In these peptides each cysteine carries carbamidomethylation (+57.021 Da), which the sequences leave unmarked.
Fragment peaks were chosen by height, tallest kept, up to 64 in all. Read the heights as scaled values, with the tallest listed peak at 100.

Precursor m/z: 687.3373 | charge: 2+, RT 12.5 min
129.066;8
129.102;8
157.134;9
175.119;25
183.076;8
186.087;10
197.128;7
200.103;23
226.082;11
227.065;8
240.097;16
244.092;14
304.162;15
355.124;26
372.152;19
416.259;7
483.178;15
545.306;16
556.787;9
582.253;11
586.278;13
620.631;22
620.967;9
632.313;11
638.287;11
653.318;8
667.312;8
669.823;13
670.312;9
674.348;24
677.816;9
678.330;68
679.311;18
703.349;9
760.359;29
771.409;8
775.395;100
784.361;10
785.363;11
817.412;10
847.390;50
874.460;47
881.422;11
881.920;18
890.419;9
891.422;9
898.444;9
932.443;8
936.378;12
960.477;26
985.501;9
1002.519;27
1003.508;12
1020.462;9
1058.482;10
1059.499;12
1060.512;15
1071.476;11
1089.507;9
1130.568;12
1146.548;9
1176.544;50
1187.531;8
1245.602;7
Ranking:
1) QDQQVTEEQLR [99%]
Elemental formula: C55H92N18O23
Monoisotopic mass: 1372.6583 Da
Backbone bonds with an ion: 9 of 10
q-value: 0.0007
Taxon: Rattus norvegicus
Stretches of unproven order: Q9-L10
Fragment matches: y6+ at 775.40, precursor-H2O++ at 678.33, y7+ at 874.46, y8+ at 1002.52, b3-NH3+ at 355.12, y1+ at 175.12, y5+ at 674.35, b3+ at 372.15, y4+ at 545.31, b4-NH3+ at 483.18, b2+ at 244.09, y9+ at 1130.57, b5-NH3+ at 582.25, b2-H2O+ at 226.08, y9-H2O++ at 556.79, y8-NH3+ at 985.50, b2-NH3+ at 227.07, y10+ at 1245.60, y3+ at 416.26
Looks chimeric with: AQSELSGAADEAAR [z=2] - b2+ at 200.10, y8+ at 760.36, y9+ at 847.39, y10+ at 960.48, y12+ at 1176.54

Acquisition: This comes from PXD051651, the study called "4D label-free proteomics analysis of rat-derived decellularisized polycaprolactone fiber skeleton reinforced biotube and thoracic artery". Sample source (organism): Rattus norvegicus. Enzyme used for proteolysis: trypsin. Instrument used: Orbitrap Fusion. Fragmentation used: HCD.